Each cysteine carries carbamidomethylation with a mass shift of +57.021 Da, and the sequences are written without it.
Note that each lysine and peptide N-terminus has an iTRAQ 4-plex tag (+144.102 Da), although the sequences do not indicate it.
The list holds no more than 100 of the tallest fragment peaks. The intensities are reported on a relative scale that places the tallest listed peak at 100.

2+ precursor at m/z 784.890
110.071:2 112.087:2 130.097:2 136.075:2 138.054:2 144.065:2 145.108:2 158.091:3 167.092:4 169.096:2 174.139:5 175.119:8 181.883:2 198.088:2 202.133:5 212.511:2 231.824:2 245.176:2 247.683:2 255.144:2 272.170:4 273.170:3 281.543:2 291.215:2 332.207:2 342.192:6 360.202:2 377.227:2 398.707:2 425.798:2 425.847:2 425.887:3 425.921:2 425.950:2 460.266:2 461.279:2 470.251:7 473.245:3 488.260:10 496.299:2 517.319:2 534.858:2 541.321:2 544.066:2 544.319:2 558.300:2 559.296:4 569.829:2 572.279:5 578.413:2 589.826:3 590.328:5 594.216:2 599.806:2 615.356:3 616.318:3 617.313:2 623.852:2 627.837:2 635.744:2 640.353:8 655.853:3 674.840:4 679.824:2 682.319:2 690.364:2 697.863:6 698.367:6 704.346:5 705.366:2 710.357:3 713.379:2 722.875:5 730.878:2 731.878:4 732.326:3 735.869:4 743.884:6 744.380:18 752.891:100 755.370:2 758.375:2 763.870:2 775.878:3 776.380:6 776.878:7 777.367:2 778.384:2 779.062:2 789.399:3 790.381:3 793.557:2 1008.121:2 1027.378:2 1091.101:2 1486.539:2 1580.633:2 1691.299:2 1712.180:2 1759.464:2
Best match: GASQAGM[+15.9949]TGYGRPR (near certain, 99%)
Theoretical neutral mass: 1567.7647 Da | Explained intensity: 48% | Backbone bonds with an ion: 8 of 13 | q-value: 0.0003 | From protein: Transgelin (TAGLN, Q01995) | Position in protein: 184-197
Labelled peaks: {"175.119": "y(1)", "272.170": "y(2)", "202.133": "b(1)", "273.170": "b(2)", "360.202": "b(3)", "488.260": "b(4)", "559.296": "b(5)", "616.318": "b(6)", "158.091": "y(1)-NH3", "255.144": "y(2)-NH3", "789.399": "y(7)-NH3", "342.192": "b(3)-H2O", "470.251": "b(4)-H2O", "174.139": "a(1)", "245.176": "a(2)", "332.207": "a(3)", "460.266": "a(4)", "752.891": "p-CH4SO(2+)", "775.878": "p-H2O(2+)", "776.380": "p-NH3(2+)", "112.087": "R-NH3 immonium", "136.075": "Y immonium", "145.108": "tag ion", "776.878": "p-NH3(2+) M+1"}

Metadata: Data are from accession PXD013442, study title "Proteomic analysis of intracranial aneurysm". The sample material stems from Homo sapiens. Proteolysis: trypsin. Spectra from LTQ Orbitrap, fragmentation method HCD.